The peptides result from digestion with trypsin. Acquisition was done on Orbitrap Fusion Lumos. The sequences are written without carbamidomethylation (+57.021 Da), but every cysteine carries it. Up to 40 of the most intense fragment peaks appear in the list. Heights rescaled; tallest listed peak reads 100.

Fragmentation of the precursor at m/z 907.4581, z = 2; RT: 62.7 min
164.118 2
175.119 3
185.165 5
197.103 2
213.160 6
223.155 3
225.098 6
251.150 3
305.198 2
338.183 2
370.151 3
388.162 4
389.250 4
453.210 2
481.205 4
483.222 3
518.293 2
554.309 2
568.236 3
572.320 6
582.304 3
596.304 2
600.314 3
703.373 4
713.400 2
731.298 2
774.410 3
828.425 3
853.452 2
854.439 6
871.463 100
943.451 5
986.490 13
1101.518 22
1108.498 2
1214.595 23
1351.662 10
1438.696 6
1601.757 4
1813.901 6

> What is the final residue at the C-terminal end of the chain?
Arginine, i.e. R.

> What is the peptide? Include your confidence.
- VLYSHLDDPAGQEITR [99%]

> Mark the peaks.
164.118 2 ?
175.119 3 y1
185.165 5 a2
197.103 2 int. SH-CO
213.160 6 b2
223.155 3 int. HL-CO
225.098 6 int. SH
251.150 3 int. HL
305.198 2 ?
338.183 2 int. SHL
370.151 3 int. YSH-H2O
388.162 4 int. YSH
389.250 4 y3
453.210 2 int. SHLD
481.205 4 int. HLDD
483.222 3 int. PAGQE
518.293 2 y4
554.309 2 ?
568.236 3 ?
572.320 6 a5
582.304 3 b5-H2O
596.304 2 int. PAGQEI
600.314 3 b5
703.373 4 y6
713.400 2 b6
731.298 2 ?
774.410 3 y7
828.425 3 b7
853.452 2 y8-H2O
854.439 6 y8-NH3
871.463 100 y8
943.451 5 b8
986.490 13 y9
1101.518 22 y10
1108.498 2 ?
1214.595 23 y11
1351.662 10 y12
1438.696 6 y13
1601.757 4 y14
1813.901 6 precursor

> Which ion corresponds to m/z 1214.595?
You are looking at y11 at m/z 1214.595, which corresponds to the last 11 residues (LDDPAGQEITR), charge 1+.

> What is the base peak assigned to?
The identity of the m/z 871.463 peak is y8: the last 8 residues (PAGQEITR), charge 1+.